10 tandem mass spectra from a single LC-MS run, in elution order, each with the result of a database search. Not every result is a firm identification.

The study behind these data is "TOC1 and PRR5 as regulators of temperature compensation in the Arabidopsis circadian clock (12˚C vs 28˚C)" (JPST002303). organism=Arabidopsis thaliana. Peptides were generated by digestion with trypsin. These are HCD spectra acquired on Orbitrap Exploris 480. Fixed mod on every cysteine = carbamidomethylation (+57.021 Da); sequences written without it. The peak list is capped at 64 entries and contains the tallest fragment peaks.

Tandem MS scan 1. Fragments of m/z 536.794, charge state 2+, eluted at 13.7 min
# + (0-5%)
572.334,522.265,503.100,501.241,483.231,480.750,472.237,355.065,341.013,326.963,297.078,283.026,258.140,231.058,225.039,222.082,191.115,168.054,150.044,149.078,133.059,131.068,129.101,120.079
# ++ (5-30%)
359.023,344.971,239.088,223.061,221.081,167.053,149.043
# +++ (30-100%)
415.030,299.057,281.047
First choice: not identified
Observed mass: 1071.573 Da

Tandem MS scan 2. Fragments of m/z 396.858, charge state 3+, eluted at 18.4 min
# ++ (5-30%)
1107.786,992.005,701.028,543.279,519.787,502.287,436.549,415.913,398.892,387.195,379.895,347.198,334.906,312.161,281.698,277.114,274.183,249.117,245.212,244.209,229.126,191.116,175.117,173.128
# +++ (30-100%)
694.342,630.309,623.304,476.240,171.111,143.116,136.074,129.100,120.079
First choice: not identified
Observed mass: 1187.552 Da

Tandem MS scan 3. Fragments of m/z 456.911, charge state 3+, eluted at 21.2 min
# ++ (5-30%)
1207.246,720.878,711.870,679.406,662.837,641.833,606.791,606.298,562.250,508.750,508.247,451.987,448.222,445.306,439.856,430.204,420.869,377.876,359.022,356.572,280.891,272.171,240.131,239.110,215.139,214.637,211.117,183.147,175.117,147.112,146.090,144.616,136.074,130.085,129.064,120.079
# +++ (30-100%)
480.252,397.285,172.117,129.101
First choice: unknown
Observed mass: 1367.711 Da

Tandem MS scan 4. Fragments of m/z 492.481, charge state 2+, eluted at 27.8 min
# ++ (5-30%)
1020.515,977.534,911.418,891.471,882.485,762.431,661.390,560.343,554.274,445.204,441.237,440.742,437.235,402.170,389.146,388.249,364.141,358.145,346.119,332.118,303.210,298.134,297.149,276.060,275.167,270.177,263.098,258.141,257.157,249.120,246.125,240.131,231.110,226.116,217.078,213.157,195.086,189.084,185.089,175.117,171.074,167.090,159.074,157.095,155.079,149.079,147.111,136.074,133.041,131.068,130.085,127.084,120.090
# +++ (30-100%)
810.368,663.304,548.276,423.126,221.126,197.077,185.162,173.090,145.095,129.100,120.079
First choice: no peptide assigned
Observed mass: 982.947 Da

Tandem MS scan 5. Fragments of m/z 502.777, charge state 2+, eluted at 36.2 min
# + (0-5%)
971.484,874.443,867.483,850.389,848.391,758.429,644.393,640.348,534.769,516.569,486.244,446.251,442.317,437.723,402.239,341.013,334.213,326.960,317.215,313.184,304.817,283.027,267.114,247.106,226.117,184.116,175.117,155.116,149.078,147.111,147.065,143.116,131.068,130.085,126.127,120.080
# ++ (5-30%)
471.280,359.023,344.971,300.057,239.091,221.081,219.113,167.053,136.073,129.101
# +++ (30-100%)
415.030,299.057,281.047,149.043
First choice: M[Oxidation]VNVVEGLK, 50% / something unlisted, 50%
Observed mass: 1003.539 Da
Marked peaks: 147.111 (y1), 317.215 (y3), 644.393 (y6), 758.429 (y7), 129.101 (y1-H2O), 130.085 (y1-NH3), 219.113 (a2)

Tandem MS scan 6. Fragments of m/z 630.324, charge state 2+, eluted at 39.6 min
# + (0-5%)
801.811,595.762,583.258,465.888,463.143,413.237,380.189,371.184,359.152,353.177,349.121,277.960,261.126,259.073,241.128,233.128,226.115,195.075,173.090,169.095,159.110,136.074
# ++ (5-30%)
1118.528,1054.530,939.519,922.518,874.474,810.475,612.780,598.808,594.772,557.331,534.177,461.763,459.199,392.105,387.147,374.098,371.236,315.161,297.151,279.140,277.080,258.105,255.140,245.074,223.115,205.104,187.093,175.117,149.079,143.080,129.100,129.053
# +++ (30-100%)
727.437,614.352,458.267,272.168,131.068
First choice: unassigned
Observed mass: 1258.633 Da

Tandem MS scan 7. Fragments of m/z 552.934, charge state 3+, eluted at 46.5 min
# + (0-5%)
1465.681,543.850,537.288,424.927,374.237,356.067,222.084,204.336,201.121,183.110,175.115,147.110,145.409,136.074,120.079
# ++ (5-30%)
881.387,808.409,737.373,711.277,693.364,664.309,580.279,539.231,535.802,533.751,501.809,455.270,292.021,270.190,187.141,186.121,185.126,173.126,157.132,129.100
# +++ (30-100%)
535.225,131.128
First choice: none found
Observed mass: 1655.780 Da

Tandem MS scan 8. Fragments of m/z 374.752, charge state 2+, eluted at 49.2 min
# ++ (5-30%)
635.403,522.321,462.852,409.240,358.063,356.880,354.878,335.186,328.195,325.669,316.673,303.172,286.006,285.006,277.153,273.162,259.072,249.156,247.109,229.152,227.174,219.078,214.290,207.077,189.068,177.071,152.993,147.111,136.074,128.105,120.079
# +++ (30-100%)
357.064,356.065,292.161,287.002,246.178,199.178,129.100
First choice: no confident match
Observed mass: 747.489 Da

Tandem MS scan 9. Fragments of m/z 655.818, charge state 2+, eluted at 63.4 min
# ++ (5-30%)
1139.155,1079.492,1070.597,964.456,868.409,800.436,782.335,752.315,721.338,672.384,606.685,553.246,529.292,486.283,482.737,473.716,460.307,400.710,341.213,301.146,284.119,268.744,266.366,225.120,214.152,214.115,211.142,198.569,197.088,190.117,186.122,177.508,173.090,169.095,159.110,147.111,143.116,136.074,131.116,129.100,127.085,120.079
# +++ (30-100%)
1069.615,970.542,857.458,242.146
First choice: no reliable match
Observed mass: 1309.621 Da

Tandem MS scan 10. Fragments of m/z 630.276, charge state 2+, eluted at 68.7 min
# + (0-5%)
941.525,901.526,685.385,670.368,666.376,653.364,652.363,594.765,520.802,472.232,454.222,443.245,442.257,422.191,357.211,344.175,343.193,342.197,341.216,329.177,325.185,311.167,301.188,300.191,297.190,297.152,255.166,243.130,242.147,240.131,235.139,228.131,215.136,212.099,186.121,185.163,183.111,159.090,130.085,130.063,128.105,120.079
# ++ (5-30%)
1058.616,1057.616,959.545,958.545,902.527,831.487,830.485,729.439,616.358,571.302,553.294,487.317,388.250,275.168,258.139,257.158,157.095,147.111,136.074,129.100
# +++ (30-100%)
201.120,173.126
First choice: unassigned
Observed mass: 1258.537 Da